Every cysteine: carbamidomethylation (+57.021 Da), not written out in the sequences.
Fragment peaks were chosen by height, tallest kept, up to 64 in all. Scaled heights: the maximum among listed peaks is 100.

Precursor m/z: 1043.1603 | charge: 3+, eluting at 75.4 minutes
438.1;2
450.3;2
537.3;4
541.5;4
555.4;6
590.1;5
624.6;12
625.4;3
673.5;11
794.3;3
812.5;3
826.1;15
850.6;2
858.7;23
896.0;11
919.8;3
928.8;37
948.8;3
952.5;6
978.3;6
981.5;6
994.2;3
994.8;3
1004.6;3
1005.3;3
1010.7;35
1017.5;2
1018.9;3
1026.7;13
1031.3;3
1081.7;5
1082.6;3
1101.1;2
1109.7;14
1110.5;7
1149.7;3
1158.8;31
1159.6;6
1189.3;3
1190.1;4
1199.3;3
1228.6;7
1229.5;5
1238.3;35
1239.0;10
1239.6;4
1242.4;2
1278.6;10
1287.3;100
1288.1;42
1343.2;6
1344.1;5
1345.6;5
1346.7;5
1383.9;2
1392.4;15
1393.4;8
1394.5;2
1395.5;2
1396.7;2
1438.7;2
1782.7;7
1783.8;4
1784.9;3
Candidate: VSSAPIPCPS[+79.9663]PSPAPSAVPS[+79.9663]PPKNVAAEQK (confidence 60%); else VSSAPIPCPSPS[+79.9663]PAPSAVPS[+79.9663]PPKNVAAEQK (confidence 40%)
Too few site-determining ions to place the modification firmly.
Protein match: BAG family molecular chaperone regulator 3 (Bag3, Q9JLV1) | Position in protein: 371-400
Assigned peaks (best match): b6-H2O at 537.3, y10²⁺ at 541.5, b6 at 555.4, y12-H3PO4²⁺ or y11²⁺ at 624.6, y12²⁺ at 673.5, b8 at 812.5, y23³⁺ or y24-H3PO4³⁺ at 826.1, y16²⁺ at 850.6, y24³⁺ at 858.7, y26-H3PO4³⁺ or y25³⁺ at 896.0, y26³⁺ at 928.8, precursor-H3PO4³⁺ at 1010.7, y20²⁺ at 1026.7, y10 at 1081.7, y10 iso1 at 1082.6, y22-H3PO4²⁺ or y21²⁺ at 1109.7, y22²⁺ at 1158.8, y23²⁺ at 1239.0, y24²⁺ at 1287.3, y26-H3PO4²⁺ at 1343.2, y12 at 1345.6, y13-H3PO4 at 1346.7, y26²⁺ at 1392.4, b18 at 1782.7, b18 iso1 at 1783.8

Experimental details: Sample: Mus musculus. Recorded for this sample: material: heart; extract: phosphopeptide enrichment (Fe-IMAC); method: LTQ Orbitrap Velos, CID ion trap MS/MS. Digestion was done with trypsin. Which fragmentation method? CID. Low-resolution MS/MS; allow 0.5 m/z on fragment masses.